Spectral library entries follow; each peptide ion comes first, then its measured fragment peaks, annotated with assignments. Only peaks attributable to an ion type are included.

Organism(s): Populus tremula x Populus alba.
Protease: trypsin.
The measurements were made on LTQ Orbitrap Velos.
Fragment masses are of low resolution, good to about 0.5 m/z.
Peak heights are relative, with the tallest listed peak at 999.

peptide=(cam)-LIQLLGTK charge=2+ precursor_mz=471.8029
[
ion 773.58: 26 [y7 iso1]
ion 772.55: 73 [y7]
ion 660.41: 350 [y6 iso1]
ion 659.41: 999 [y6]
ion 642.46: 98 [y6-NH3]
ion 641.48: 56 [y6-H2O]
ion 638.47: 55 [b5]
ion 532.35: 32 [y5 iso1]
ion 531.37: 103 [y5]
ion 526.40: 19 [b4 iso1]
ion 525.35: 75 [b4]
ion 463.02: 182 [precursor-H2O^2]
ion 418.22: 72 [y4]
ion 412.21: 69 [b3]
ion 386.98: 30 [y7^2]
ion 305.24: 128 [y3]
ion 284.10: 209 [b2]
ion 256.14: 599 [a2]
ion 248.17: 12 [y2]
ion 147.08: 11 [y1]
ion 143.05: 93 [a1]
]
P(correct): 0.85